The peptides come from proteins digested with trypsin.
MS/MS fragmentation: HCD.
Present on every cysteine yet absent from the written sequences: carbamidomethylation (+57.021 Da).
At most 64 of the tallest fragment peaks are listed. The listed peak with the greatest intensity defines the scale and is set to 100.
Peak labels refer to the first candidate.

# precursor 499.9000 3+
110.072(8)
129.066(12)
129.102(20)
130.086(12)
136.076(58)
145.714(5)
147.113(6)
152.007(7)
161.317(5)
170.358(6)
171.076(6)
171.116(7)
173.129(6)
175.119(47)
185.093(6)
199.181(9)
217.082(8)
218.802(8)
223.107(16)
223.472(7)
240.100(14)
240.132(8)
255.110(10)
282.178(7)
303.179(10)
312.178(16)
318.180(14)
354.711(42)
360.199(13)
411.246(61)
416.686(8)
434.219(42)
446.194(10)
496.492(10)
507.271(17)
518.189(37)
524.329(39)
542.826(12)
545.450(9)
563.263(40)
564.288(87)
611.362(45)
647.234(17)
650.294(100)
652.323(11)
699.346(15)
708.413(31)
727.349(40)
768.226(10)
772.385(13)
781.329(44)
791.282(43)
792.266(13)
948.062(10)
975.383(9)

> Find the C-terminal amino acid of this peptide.
Arginine, written R.

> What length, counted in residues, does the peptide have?
Its length is 12 residues.

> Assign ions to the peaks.
175.119 y1
240.132 b2-H2O
303.179 y2
434.219 y3
446.194 y7-H2O++
563.263 y4
650.294 y5
699.346 b6-H2O
781.329 y6

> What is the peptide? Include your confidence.
EKIM[+15.9949]AQMSEMQR 98%

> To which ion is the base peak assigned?
At m/z 650.294: y5, corresponding to the last 5 residues (SEMQR), charge 1+.

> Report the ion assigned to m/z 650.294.
The peak at m/z 650.294 is the ion y5, which here means the last 5 residues (SEMQR), charge 1+.

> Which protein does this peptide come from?
E3 ubiquitin-protein ligase UBR2 (UBR2, Q8IWV8), residues 1043 to 1054.

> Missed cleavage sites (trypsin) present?
1 found, after K2.